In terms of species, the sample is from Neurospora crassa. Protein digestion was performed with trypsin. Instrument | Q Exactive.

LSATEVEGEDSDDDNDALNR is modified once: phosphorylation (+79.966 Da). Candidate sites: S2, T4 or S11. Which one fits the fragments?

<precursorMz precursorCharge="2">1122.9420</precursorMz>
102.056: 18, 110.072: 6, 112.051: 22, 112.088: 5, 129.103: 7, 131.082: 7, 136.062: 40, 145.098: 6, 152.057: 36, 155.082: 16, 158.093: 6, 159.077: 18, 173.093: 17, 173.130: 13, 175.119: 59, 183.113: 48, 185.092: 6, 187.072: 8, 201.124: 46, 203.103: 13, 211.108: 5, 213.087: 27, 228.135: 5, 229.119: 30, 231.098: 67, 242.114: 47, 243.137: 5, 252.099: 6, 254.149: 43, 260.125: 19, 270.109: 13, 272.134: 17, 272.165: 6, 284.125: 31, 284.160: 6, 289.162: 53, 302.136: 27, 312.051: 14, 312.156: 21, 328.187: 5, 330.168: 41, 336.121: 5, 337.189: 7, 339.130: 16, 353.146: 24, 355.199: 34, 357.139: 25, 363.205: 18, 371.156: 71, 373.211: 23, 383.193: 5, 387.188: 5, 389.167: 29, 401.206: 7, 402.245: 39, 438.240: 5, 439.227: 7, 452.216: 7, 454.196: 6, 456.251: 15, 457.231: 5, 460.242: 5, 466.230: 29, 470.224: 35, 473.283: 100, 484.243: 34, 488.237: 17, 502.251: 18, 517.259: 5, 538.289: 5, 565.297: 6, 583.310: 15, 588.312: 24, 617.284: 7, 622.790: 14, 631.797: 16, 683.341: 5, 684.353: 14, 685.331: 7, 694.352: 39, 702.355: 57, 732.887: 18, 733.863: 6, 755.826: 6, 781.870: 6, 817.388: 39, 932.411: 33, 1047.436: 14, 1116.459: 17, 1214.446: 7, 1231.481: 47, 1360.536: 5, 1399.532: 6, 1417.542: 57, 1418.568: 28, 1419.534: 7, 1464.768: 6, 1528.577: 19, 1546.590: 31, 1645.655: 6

b4 at 373.211, b5 at 502.251 and y10 at 1214.446 will fit S11 but will not fit T4. Looking at b2 at 201.124, b4 at 373.211 and b5 at 502.251, the match is with S11, not with S2. The modification is on S11: LSATEVEGEDS[+79.9663]DDDNDALNR.

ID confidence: very strong
What each peak is:
- imm. E, 102.056
- imm. R-17, 112.088
- internal-SA-28, 131.082
- internal-AT-28, 145.098
- internal-AT-18, 155.082
- y1-17, 158.093
- internal-SA, 159.077
- internal-AT, 173.093
- a2, 173.130
- y1, 175.119
- b2-18, 183.113
- internal-EG, 187.072
- b2, 201.124
- internal-TE-28, 203.103
- internal-EV-18, 211.108
- internal-TE-18, 213.087
- internal-LN, 228.135
- internal-EV, 229.119
- internal-TE, 231.098
- internal-SAT-18, 242.114
- b3-18, 254.149
- internal-SAT, 260.125
- y2-17, 272.134
- b3, 272.165
- internal-ATE-18, 284.125
- y2, 289.162
- internal-ATE, 302.136
- internal-TEV-18, 312.156
- internal-TEV, 330.168
- b4-18, 355.199
- b4, 373.211
- internal-SATE, 389.167
- internal-ATEV, 401.206
- y3, 402.245
- y4-17, 456.251
- y4, 473.283
- b5-18, 484.243
- b5, 502.251
- b6-18, 583.310
- y5, 588.312
- y6-18, 684.353
- y6-17, 685.331
- y6, 702.355
- y7, 817.388
- y8, 932.411
- y9, 1047.436
- y10-98, 1116.459
- y10, 1214.446
- y11-98, 1231.481
- y12-98, 1360.536
- y13-98, 1417.542
- y14-98, 1546.590
- y15-98, 1645.655